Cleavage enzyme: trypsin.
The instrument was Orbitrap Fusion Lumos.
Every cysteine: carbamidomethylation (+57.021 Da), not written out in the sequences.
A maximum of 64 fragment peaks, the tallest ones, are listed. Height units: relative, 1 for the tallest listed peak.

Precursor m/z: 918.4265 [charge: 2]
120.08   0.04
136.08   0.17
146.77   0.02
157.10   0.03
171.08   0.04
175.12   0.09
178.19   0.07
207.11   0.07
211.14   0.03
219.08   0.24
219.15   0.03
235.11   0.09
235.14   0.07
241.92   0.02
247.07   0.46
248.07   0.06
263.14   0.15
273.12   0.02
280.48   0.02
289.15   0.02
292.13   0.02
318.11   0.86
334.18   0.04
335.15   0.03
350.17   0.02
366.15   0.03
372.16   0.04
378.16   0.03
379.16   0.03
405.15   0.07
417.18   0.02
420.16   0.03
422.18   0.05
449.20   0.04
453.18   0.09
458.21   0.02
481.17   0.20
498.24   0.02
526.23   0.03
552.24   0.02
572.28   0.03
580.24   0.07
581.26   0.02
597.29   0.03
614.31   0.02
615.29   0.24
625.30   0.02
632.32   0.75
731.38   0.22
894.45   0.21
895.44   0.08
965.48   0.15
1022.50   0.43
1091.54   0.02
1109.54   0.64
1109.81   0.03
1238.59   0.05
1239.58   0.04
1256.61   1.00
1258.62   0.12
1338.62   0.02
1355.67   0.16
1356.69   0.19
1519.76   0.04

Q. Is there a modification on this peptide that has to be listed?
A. No reportable modification.

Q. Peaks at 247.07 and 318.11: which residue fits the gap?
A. The observed gap, 71.04, agrees with the residue mass of alanine (A), 71.04.

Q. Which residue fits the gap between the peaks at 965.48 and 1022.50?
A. Peak-to-peak difference 57.02; matches glycine (G), residue mass 57.02.

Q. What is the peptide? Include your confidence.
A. DMAYVFSGAYVPLSCR - 99%

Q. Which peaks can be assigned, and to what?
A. F immonium 120.08, Y immonium 136.08, y1 175.12, AY-CO internal 207.11, PL internal 211.14, a2 219.08, AY internal 235.11, YV-CO internal 235.14, b2 247.07, YV internal 263.14, FSG internal 292.13, b3 318.11, AYV internal 334.18, y2 335.15, MAY internal 366.15, y3-NH3 405.15, y3 422.18, a4 453.18, PLSC internal 458.21, b4 481.17, a5 552.24, b5 580.24, y5-H2O 614.31, y5-NH3 615.29, y5 632.32, y6 731.38, y7 894.45, y8 965.48, y9 1022.50, y10 1109.54, y11-H2O 1238.59, y11-NH3 1239.58, y11 1256.61, y12 1355.67, y12 13C 1356.69

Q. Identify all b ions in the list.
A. b2, b3, b4 and b5.

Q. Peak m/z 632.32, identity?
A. The ion observed at m/z 632.32 is y5. It represents the last 5 residues (PLSCR), charge 1+.